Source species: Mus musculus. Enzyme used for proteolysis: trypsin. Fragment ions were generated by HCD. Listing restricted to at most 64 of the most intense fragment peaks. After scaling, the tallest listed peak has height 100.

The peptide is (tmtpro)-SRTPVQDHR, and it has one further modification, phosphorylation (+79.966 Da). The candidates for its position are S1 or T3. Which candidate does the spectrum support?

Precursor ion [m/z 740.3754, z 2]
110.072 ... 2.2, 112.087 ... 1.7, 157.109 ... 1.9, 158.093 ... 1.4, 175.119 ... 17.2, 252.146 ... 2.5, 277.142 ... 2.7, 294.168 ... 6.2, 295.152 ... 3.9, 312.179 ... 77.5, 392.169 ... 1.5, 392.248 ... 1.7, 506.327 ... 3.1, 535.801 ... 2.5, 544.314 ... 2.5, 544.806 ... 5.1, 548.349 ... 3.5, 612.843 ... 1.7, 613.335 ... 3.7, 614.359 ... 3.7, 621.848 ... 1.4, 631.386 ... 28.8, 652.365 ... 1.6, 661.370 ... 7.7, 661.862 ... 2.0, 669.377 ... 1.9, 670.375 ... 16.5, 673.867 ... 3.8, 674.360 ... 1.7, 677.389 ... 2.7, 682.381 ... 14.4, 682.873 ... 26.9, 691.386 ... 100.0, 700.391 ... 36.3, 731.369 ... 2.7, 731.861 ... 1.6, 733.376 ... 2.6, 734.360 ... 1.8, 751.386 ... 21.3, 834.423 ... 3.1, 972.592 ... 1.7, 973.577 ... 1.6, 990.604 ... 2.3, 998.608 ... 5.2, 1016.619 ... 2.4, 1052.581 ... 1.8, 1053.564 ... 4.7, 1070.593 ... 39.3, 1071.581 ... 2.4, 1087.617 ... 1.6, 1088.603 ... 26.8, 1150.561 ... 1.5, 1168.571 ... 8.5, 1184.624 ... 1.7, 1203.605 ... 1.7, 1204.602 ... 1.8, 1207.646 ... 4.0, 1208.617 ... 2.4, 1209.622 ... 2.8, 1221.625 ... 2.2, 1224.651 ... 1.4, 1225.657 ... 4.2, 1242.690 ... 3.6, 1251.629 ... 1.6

A fit to b1 at 392.248 and b2 at 548.349 is obtained with T3 and not with S1. The site is T3: (tmtpro)-SRT(ph)PVQDHR.

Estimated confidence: 0.99
Fragment annotation: imm H at 110.072, imm R-NH3 at 112.087, y1-H2O at 157.109, y1-NH3 at 158.093, y1 at 175.119, y2-H2O at 294.168, y2-NH3 at 295.152, y2 at 312.179, b1 at 392.248, b7-H3PO4^2 at 535.801, b2 at 548.349, b3-H3PO4 at 631.386, parent-H3PO4^2 at 691.386, parent-H2O^2 at 731.369, parent-NH3^2 at 731.861, y6-H2O at 733.376, y6-NH3 at 734.360, y6 at 751.386, y7-H3PO4 at 834.423, b7-H3PO4 at 1070.593, b7-H2O at 1150.561, b7 at 1168.571, b8-H3PO4 at 1207.646